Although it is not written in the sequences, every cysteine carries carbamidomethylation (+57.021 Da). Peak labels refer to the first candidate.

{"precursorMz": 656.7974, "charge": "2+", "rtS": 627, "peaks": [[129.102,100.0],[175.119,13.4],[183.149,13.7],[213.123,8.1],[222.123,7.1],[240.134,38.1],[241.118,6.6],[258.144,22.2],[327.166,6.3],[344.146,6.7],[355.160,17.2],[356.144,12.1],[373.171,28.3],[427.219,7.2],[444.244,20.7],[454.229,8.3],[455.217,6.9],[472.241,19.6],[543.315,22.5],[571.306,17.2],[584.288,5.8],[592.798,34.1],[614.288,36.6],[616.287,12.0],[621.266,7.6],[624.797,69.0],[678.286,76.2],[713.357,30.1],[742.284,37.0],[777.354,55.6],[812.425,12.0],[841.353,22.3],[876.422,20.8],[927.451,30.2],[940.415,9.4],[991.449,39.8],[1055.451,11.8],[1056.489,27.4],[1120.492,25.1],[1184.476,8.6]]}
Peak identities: 175.119 y1 | 742.284 y6 | 841.353 y7 | 940.415 y8 | 1055.451 y9 | 1184.476 y10 | 258.144 b2 | 373.171 b3 | 472.241 b4 | 571.306 b5 | 991.449 b9 | 621.266 y5-CH4SO | 678.286 y6-CH4SO | 777.354 y7-CH4SO | 876.422 y8-CH4SO | 1120.492 y10-CH4SO | 240.134 b2-H2O | 241.118 b2-NH3 | 355.160 b3-H2O | 356.144 b3-NH3 | 454.229 b4-H2O | 455.217 b4-NH3 | 444.244 a4 | 543.315 a5 | 624.797 prec-CH4SO 2+ | 344.146 internal EDV
Likeliest peptide: KEDVVGSEM[+15.9949]M[+15.9949]R, probability 99%
Precursor error: +0.3 ppm
Intensity explained: 65%
Cleavages seen: 7 of 10
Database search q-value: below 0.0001
Measured neutral mass: 1311.580 Da
Residues whose order the peaks leave open: G6-M9

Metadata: Digestion was done with trypsin. The measurements used Q Exactive as the mass spectrometer and HCD for fragmentation.